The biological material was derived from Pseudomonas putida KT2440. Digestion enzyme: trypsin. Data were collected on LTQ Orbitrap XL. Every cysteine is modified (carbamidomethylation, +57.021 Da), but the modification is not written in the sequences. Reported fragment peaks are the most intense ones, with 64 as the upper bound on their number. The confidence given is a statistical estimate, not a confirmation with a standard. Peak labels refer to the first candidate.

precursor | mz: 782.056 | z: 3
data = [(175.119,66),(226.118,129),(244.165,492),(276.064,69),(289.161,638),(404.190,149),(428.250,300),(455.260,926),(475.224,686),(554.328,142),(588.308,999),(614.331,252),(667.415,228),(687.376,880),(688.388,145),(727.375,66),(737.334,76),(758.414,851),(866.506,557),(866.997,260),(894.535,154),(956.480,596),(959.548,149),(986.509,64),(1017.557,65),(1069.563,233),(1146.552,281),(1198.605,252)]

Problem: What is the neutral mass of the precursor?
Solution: M = (m/z − 1.00728) × 3 = 2343.146 Da.

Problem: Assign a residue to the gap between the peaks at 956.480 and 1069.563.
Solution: Spacing 113.083 -> leucine or isoleucine (L/I), residue mass 113.084.

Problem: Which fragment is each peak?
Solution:
  175.119 y1
  289.161 y3
  404.190 y4
  475.224 y5
  588.308 y6
  687.376 y7
  758.414 y8
  1146.552 y11
  727.375 b6
  956.480 b8
  1069.563 b9
  1198.605 b10
  737.334 b12++
  276.064 internal CD

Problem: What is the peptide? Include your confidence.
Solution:
1. LRLNDDTQLECDLAVLADGGR [confident]

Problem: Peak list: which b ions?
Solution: b6, b8, b9, b10 and b12.